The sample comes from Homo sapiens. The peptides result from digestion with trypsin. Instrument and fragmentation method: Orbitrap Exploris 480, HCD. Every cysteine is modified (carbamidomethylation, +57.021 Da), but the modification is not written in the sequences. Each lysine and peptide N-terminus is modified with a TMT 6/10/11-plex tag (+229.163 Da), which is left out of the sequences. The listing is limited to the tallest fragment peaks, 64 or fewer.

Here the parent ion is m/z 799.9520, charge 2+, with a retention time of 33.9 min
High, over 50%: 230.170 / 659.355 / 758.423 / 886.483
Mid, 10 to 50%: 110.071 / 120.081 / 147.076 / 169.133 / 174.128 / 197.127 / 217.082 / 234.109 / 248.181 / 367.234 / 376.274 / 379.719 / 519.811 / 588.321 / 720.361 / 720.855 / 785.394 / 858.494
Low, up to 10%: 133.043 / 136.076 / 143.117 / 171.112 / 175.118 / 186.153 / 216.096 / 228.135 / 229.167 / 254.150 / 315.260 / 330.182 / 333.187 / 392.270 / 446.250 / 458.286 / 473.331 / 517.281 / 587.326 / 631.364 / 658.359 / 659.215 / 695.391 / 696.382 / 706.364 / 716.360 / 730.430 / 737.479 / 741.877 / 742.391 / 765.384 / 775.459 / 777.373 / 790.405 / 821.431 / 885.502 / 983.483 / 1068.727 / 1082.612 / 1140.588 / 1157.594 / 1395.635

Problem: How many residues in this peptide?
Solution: A total of 14 residues.

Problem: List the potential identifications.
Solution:
1) SEAAAVQPVIGISQ - 0.99

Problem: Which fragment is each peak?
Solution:
m/z 886.483: b7
m/z 659.355: b5
m/z 230.170: tag ion
m/z 758.423: b6
m/z 588.321: b4
m/z 234.109: y2
m/z 147.076: y1
m/z 367.234: PVIG internal
m/z 858.494: a7
m/z 217.082: y2-NH3
m/z 517.281: b3
m/z 1082.612: b9
m/z 730.430: a6
m/z 446.250: b2
m/z 631.364: a5
m/z 216.096: y2-H2O